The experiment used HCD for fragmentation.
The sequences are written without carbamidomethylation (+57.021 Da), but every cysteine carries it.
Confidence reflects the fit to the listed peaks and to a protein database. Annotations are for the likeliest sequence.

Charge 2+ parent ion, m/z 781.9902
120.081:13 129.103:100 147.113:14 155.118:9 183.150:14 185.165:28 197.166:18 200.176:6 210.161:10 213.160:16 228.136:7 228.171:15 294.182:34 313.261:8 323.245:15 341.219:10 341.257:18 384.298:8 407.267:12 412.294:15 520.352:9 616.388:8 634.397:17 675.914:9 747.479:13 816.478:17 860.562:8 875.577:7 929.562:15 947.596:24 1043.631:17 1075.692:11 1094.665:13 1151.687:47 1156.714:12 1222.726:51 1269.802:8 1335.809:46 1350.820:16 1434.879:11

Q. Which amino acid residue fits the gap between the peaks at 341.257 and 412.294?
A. Gap 71.037: alanine (A), residue mass 71.037.

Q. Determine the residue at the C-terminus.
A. Lysine, written K.

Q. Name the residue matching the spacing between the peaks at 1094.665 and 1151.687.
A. A gap of 57.022 fits glycine (G), residue mass 57.021.

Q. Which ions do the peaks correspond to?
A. 147.113 -> y1 | 294.182 -> y2 | 407.267 -> y3 | 520.352 -> y4 | 634.397 -> y5 | 747.479 -> y6 | 860.562 -> y7 | 947.596 -> y8 | 1094.665 -> y9 | 1151.687 -> y10 | 1222.726 -> y11 | 1335.809 -> y12 | 1434.879 -> y13 | 228.171 -> b2 | 341.257 -> b3 | 412.294 -> b4 | 616.388 -> b6 | 1043.631 -> b10 | 1156.714 -> b11 | 1269.802 -> b12 | 129.103 -> y1-H2O | 210.161 -> b2-H2O | 323.245 -> b3-H2O | 200.176 -> a2 | 313.261 -> a3 | 384.298 -> a4 | 185.165 -> internal-VI-CO | 213.160 -> internal-VI | 228.136 -> internal-LN | 341.219 -> internal-LLN | 120.081 -> imm. F

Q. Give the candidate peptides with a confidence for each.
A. KVIAGFSLLNLLFK
Reliability: 99%
Other contenders: none found

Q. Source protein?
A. Synaptic vesicle membrane protein VAT-1 homolog-like (VAT1L, Q9HCJ6), residues 311 to 324.

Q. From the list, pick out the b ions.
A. b2, b3, b4, b6, b10, b11 and b12.

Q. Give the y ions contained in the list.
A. y1, y2, y3, y4, y5, y6, y7, y8, y9, y10, y11, y12 and y13.

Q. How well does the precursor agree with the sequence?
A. Error +4.0 ppm vs. calculated m/z 781.9871.